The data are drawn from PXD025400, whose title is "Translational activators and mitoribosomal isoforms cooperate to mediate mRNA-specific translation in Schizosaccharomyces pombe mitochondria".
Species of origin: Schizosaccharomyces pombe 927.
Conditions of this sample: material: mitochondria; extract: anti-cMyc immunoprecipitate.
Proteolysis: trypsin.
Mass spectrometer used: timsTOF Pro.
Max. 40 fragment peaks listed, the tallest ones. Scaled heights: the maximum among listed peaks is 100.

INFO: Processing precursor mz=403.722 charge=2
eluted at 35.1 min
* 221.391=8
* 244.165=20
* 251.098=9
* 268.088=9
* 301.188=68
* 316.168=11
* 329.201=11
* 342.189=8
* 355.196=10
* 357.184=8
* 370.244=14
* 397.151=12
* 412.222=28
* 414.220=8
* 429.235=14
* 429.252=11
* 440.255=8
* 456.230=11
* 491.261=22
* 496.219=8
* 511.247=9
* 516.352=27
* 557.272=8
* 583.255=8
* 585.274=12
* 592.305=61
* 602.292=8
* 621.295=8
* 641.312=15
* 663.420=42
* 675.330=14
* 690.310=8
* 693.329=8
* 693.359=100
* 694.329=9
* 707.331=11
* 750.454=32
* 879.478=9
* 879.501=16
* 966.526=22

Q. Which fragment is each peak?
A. y2 +PK 244.165; y3 +G 301.188; y4 +Q 429.252; y5 +Y 592.305; y6 +T 693.359; y4-NH3 412.222

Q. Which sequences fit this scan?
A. ITYQGPK
ID confidence: secure

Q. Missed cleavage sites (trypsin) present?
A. No missed cleavages.

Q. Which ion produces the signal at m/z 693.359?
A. The annotation at m/z 693.359 is y6, which stands for the last 6 residues (TYQGPK), charge 1+.

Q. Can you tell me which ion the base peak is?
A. The signal at m/z 693.359 is annotated y6: the last 6 residues (TYQGPK), charge 1+.

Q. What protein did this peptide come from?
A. Uncharacterized ABC transporter ATP-binding protein C323.04 (SPAC323.04, Q9UT95), residues 227 to 233.